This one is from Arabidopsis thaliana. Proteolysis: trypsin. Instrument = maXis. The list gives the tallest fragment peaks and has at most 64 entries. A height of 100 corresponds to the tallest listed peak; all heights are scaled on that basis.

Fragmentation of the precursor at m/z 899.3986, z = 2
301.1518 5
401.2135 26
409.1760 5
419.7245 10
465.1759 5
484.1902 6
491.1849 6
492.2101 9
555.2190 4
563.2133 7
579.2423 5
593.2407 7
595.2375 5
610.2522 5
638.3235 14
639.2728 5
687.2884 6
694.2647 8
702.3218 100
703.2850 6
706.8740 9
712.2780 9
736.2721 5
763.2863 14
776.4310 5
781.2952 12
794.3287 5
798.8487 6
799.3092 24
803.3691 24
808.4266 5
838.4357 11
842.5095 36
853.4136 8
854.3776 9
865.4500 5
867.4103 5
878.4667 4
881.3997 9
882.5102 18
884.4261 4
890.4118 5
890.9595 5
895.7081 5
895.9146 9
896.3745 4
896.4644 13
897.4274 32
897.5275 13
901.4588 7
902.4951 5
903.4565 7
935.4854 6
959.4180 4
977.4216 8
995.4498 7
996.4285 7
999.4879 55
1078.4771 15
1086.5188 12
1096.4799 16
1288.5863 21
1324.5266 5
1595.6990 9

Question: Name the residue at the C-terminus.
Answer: R, that is, arginine.

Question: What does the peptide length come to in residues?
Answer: The peptide has 17 residues.

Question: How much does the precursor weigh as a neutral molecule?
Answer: Using (m/z − 1.00728) × 2, the mass is 1796.783 Da.

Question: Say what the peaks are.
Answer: {"y3": 401.21, "b5-H2O": 492.21, "b6-H2O": 579.24, "y6-CH4SO": 638.32, "b7-H2O": 694.26, "y6": 702.32, "b7": 712.28, "b8-H2O": 781.30, "b8": 799.31, "y7": 803.37, "y8-CH4SO": 838.44, "y8-H2O": 884.43, "b10-H2O": 977.42, "y9": 999.49, "b11-H2O": 1078.48, "y10": 1086.52, "b11": 1096.48, "y12": 1288.59, "y15": 1595.70}

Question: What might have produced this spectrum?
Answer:
  TTGSYSDSPVTPGM(ox)PER [0.98]